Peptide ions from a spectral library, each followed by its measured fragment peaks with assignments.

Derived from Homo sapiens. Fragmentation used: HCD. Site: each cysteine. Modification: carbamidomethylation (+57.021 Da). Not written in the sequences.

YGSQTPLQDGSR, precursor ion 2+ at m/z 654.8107
> 101.07 [9] Q immonium
> 110.07 [4]
> 129.10 [7]
> 136.08 [25] Y immonium
> 147.11 [4]
> 175.12 [7] y1
> 212.10 [3] int QT-H2O
> 214.15 [5] int LQ-CO
> 216.10 [10] int SQ
> 221.09 [15] b2
> 230.11 [3] int QT
> 242.15 [4] int LQ
> 307.14 [4]
> 308.12 [4] b3
> 319.17 [18] y3
> 325.15 [4]
> 386.70 [10] y7^2
> 418.17 [3] b4-H2O
> 428.22 [4] y8-H2O^2
> 434.20 [10] y4
> 483.74 [3]
> 502.19 [4]
> 519.22 [5] b5-H2O
> 527.26 [4]
> 535.77 [6] y10-H2O^2
> 562.26 [7] y5
> 576.29 [3]
> 637.30 [4]
> 645.81 [5] precursor-H2O^2
> 646.82 [6]
> 675.34 [3] y6
> 754.39 [6] y7-H2O
> 772.39 [100] y7
> 829.41 [4]
> 873.44 [27] y8
> 970.46 [7]
> 984.48 [5] y9-NH3
> 1069.51 [6]
> 1088.52 [4]
> 1145.55 [5] y11
Confidence in the match: 0.99

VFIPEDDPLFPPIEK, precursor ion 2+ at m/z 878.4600
> 110.07 [2]
> 120.08 [15] F immonium
> 129.10 [5] y1-H2O
> 130.09 [3] y1-NH3
> 136.08 [16]
> 137.71 [3]
> 147.11 [3] y1
> 186.83 [3]
> 188.22 [3]
> 197.13 [4]
> 199.11 [5] int PE-CO
> 219.15 [35] a2
> 227.10 [10] int PE
> 230.15 [3]
> 233.13 [4]
> 247.14 [73] b2
> 265.64 [4]
> 269.62 [3]
> 274.45 [4]
> 276.15 [5] y2
> 308.16 [4]
> 317.50 [3]
> 342.13 [8] int PED
> 386.21 [5]
> 437.24 [9] int PPIE
> 439.14 [6]
> 457.15 [40] int PEDD
> 583.34 [100] y5
> 698.85 [45] y12^2
> 730.41 [6] y6
> 768.42 [8]
> 814.36 [27]
> 931.49 [5]
> 940.55 [44] y8
> 1042.46 [5]
> 1170.60 [7] y10
> 1396.70 [46] y12
Confidence in the match: 0.99

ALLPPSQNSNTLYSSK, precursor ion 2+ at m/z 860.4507
> 129.10 [11] y1-H2O
> 130.09 [3] y1-NH3
> 136.08 [6] Y immonium
> 143.12 [3]
> 147.11 [7] y1
> 157.13 [10] a2
> 175.12 [3]
> 183.15 [2]
> 185.13 [21] b2
> 200.14 [3]
> 228.13 [6]
> 234.14 [8] y2
> 282.18 [3]
> 285.16 [3]
> 298.21 [3] b3
> 321.18 [12] y3
> 341.22 [3]
> 390.21 [2]
> 410.20 [2] int PPSQ
> 413.69 [4]
> 484.24 [7] y4
> 616.33 [2]
> 663.32 [10] y12^2
> 698.37 [2] y6
> 702.84 [6] y13-H2O^2
> 703.34 [7] y13-NH3^2
> 711.85 [100] y13^2
> 808.40 [2]
> 826.37 [4]
> 832.43 [4]
> 899.45 [3] y8
> 931.49 [4]
> 939.45 [7]
> 1013.50 [3] y9
> 1018.53 [2]
> 1102.52 [4]
> 1228.57 [5] y11
> 1325.64 [13] y12
> 1405.65 [2] y13-NH3
> 1422.69 [22] y13
Confidence in the match: 0.99

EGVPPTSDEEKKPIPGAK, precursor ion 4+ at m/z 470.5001
> 129.10 [45] y1-H2O
> 130.09 [9] y1-NH3
> 147.11 [10] y1
> 169.06 [13] b2-H2O
> 183.15 [7]
> 186.62 [17] y4^2
> 187.07 [20] b2
> 199.11 [7] int PT
> 226.12 [7] int PGA
> 240.13 [35]
> 268.13 [7] b3-H2O
> 275.17 [10] y3
> 372.22 [91] y4
> 393.21 [7]
> 394.71 [9]
> 398.88 [14]
> 399.22 [41] y15^4
> 399.47 [23] y15^4 iso1
> 419.78 [9] y8^2
> 458.22 [7]
> 497.74 [7]
> 498.22 [12] int PPTSD
> 499.60 [46] y14^3
> 499.94 [48] y14^3 iso1
> 506.75 [21]
> 525.95 [19]
> 531.95 [100] y15^3
> 548.82 [9] y10^2
> 582.36 [49] y6
> 611.82 [9]
> 612.32 [14]
> 627.26 [7] int PPTSDE
> 649.85 [16] y12^2
> 650.35 [18] y12^2 iso1
> 700.37 [30] y13^2
> 705.37 [13]
> 710.46 [11] y7
> 748.90 [47] y14^2
> 756.30 [12]
> 884.40 [13]
Confidence in the match: 0.99

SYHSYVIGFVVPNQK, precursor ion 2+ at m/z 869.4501
> 120.08 [7] F immonium
> 129.10 [8] y1-H2O
> 147.11 [8] y1
> 175.12 [6]
> 225.10 [6] int HS
> 251.15 [14]
> 265.13 [6]
> 288.20 [20]
> 304.18 [7]
> 340.16 [6] int PNQ
> 370.15 [16] b3-H2O
> 388.16 [27] b3
> 469.24 [7] y4-NH3
> 475.20 [14] b4
> 486.27 [100] y4
> 548.20 [21]
> 585.34 [16] y5
> 620.24 [15] b5-H2O
> 638.25 [6] b5
> 682.35 [14]
> 734.35 [6]
> 737.33 [26] b6
> 744.39 [16] y13^2
> 816.90 [6]
> 830.37 [7]
> 830.69 [17]
> 831.03 [13]
> 836.69 [13]
> 837.03 [7]
> 841.44 [12]
> 850.41 [8] b7
> 888.50 [17] y8
> 961.46 [6]
> 1001.58 [17] y9
> 1002.56 [13]
> 1070.49 [6]
> 1076.50 [7]
> 1100.65 [6] y10
> 1252.62 [14] b11
> 1350.74 [13] y12
Confidence in the match: 0.99